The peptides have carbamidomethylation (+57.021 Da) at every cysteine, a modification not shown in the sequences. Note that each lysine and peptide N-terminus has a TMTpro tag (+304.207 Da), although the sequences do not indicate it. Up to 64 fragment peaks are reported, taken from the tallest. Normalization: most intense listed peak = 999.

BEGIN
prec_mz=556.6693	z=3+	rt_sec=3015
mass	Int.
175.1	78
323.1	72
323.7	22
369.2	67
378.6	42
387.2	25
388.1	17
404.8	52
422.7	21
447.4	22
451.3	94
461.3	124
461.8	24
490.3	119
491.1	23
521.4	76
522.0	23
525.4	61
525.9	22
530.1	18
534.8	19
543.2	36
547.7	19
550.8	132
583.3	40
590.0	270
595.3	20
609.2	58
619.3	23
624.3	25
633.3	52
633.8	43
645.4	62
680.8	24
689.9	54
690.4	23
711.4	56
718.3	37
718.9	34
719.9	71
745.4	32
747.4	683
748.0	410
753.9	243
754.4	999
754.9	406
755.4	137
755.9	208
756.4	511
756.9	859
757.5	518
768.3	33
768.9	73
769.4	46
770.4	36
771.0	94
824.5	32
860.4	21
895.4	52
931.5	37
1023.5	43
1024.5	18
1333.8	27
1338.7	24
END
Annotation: y1 = 175.1 | b2 2+ = 404.8 | b3 2+ = 461.3 | y4 = 490.3 | y4 13C = 491.1 | b4 2+ = 525.4 | p-H2O 3+ = 550.8 | b5 2+ = 590.0 | y5 = 619.3 | b6 2+ = 633.3 | b7 2+ = 689.9 | y6 or b8 2+ = 747.4 | y7 = 860.4 | y8 = 931.5
Proposed peptide: KAIQESIDR (confident)
Calculated monoisotopic mass: 1666.9863 Da; Mass error: -0.1 ppm; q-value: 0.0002; Source protein: Oligopeptide ABC transporter, periplasmic oligopeptide-binding protein OppA (KY5_0067, A0A291Q0Q4); Residues: 326-334; Protein's organism: Streptomyces formicae; Precursor neutral mass: 1666.986 Da; Stretches of unproven order: none

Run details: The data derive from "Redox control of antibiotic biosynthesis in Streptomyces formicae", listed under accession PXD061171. Biological source: Streptomyces formicae. Experimental condition: material: whole-cell biomass; medium: SFM agar; time: 5 days growth. The proteins had been digested by trypsin. The measurements used Orbitrap Eclipse as the mass spectrometer and CID for fragmentation. The fragment scans are low resolution (about ±0.5 m/z).